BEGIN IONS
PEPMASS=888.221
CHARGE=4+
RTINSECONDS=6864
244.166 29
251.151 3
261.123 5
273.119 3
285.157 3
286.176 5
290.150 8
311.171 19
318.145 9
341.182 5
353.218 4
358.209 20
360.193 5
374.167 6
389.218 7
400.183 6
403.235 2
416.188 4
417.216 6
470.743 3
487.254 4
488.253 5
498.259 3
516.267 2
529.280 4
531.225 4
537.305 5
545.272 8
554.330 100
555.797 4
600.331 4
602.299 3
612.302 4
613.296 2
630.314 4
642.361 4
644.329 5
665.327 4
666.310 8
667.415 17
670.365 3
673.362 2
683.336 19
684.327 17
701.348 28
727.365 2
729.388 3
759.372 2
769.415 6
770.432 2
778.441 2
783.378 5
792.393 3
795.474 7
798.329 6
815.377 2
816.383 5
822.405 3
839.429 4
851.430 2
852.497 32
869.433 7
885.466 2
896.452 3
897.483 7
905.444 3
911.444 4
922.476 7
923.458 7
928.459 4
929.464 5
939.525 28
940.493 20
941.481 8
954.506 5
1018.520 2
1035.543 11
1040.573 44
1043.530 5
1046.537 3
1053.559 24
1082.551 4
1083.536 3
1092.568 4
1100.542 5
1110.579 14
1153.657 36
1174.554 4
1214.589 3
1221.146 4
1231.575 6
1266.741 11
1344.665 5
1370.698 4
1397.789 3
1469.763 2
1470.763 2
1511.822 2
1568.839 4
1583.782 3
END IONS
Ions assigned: 244.17 [y2+ +PK] | 358.21 [y3+ +N] | 554.33 [y5+ +PV] | 667.42 [y6+ +I] | 795.47 [y7+ +Q] | 852.50 [y8+ +G] | 939.53 [y9+ +S] | 1040.57 [y10+ +T] | 1153.66 [y11+ +I] | 1266.74 [y12+ +I] | 1397.79 [y13+ +M] | 1511.82 [y14+ +N] | 1568.84 [y15+ +G] | 286.18 [b3+ +TIA] | 516.27 [b5+ +TE] | 630.31 [b6+ +N] | 701.35 [b7+ +A] | 869.43 [b9+ +PA] | 1053.56 [b11+ +AI] | 1110.58 [b12+ +G] | 1370.70 [b14+ +PY] | 1469.76 [b15+ +V] | 341.18 [y3-NH3+] | 537.31 [y5-NH3+] | 778.44 [y7-NH3+] | 498.26 [b5-H2O+] | 612.30 [b6-H2O+] | 683.34 [b7-H2O+] | 684.33 [b7-NH3+] | 851.43 [b9-H2O+] | 1035.54 [b11-H2O+] | 1092.57 [b12-H2O+] | 261.12 [internal PY] | 273.12 [internal SGQ] | 285.16 [internal VQG] | 311.17 [internal PVN] | 318.15 [internal GPY] | 353.22 [internal PAAI] | 360.19 [internal PYV] | 374.17 [internal TSGQ] | 400.18 [internal QGVD] | 417.22 [internal GPYV] | 488.25 [internal PYVQ] | 545.27 [internal PYVQG] | 1470.76 [b15+ isotope]
Leading candidate: TIATENAPAAIGPYVQGVDLGNMIITSGQIPVNPK - 99%
Chemical formula: C157H257N41O50S
Calculated monoisotopic mass: 3548.8549 Da
Intensity explained: 70%
Cleavages seen: 22 of 34
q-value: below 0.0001
From protein: 2-iminobutanoate/2-iminopropanoate deaminase (ridA, P0AF93)
Location: 4-38
Neutral mass: 3548.855 Da

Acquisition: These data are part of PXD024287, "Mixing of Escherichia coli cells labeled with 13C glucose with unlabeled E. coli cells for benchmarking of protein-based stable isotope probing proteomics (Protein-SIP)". The sample under study is from Escherichia coli. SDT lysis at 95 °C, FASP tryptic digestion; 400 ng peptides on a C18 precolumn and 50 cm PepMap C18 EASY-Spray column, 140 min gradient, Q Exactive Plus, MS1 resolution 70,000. Digestion: trypsin. The instrument was Q Exactive Plus, and the fragmentation method was HCD.